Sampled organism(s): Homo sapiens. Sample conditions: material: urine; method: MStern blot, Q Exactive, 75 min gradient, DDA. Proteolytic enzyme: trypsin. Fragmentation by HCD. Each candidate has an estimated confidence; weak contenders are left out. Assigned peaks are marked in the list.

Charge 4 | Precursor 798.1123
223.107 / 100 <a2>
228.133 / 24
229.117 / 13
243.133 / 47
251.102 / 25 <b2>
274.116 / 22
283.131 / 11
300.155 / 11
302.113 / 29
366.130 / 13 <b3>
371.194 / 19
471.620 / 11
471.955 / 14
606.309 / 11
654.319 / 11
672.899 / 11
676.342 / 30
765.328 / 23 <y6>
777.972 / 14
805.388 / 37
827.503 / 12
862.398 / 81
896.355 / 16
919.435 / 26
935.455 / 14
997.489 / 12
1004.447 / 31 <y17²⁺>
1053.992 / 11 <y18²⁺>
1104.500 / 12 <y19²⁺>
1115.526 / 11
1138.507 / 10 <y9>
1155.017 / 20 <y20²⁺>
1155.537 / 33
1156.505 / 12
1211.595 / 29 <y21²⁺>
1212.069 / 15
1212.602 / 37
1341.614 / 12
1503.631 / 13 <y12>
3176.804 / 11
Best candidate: SYDWSQITTVATFGKYDSELMC[Carbamidomethyl]YAHSK picked at isotope +1
P(correct): 75%
Not ruled out: SYDWSQ[Deamidated]ITTVATFGKYDSELMC[Carbamidomethyl]YAHSK (10%)
Species: Homo sapiens | Observed mass: 3188.420 Da (M+1 peak)